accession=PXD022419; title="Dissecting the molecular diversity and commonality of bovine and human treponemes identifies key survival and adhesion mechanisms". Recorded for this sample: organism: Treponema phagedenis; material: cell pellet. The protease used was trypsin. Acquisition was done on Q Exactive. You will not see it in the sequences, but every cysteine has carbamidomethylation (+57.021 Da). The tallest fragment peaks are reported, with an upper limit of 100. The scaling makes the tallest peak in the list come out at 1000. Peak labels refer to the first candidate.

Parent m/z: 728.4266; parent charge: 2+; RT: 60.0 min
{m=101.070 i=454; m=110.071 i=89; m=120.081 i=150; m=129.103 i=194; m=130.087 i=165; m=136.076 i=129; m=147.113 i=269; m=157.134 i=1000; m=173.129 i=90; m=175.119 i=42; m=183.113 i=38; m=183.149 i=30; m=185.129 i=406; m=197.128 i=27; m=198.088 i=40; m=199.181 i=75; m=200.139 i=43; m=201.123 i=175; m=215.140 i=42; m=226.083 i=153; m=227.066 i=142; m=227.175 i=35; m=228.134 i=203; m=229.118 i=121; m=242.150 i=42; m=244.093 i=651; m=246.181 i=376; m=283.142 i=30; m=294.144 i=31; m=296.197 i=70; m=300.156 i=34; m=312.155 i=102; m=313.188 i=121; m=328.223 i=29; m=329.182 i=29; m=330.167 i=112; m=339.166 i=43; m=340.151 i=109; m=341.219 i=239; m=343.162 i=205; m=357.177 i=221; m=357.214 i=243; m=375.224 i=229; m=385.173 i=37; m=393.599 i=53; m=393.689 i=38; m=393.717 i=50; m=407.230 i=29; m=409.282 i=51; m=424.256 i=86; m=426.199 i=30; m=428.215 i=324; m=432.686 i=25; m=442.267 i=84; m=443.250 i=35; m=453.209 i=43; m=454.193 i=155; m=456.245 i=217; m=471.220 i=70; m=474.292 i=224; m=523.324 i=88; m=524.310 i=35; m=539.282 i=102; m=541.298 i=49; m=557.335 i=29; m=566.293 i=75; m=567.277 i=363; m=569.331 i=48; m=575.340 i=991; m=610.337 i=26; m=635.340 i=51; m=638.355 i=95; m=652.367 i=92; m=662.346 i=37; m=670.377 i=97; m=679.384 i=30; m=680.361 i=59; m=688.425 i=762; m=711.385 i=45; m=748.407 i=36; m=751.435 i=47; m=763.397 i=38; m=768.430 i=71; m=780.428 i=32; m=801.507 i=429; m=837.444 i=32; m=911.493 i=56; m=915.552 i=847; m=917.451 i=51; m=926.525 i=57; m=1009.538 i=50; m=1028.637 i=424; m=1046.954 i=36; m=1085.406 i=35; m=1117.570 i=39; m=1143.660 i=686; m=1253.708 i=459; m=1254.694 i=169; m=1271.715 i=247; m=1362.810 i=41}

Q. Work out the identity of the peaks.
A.
imm Q 101.070
y1-H2O 129.103
y1-NH3 130.087
y1 147.113
a2 157.134
int(TV-CO) 173.129
int(TV-H2O) 183.113
b2 185.129
int(IT-H2O) 197.128
int(LI-CO) 199.181
int(IN-CO) 200.139
int(TV) 201.123
int(IT) 215.140
int(LI) 227.175
int(IN) 228.134
int(DI) 229.118
int(IQ) 242.150
int(QD) 244.093
y2 246.181
int(TVE-H2O) 312.155
b3 313.188
int(LIT) 328.223
int(TVE) 330.167
int(INL) 341.219
int(DIN) 343.162
int(IQD) 357.177
y3-H2O 357.214
y3 375.224
b4 428.215
int(NLIT) 442.267
int(ITVE) 443.250
int(DINL) 456.245
int(QDIN) 471.220
y4 474.292
b5 541.298
y5-H2O 557.335
y5 575.340
y6 688.425
b7 768.430
y7 801.507
y8 915.552
y9 1028.637
y10 1143.660
y11-H2O 1253.708
y11-NH3 1254.694
y11 1271.715

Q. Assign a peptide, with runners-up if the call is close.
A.
* AIQDINLITVEVK: 99%

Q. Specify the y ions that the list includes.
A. y1, y2, y3, y4, y5, y6, y7, y8, y9, y10 and y11.

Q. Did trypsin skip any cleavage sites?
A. No site was missed.

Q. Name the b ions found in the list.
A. b2, b3, b4, b5 and b7.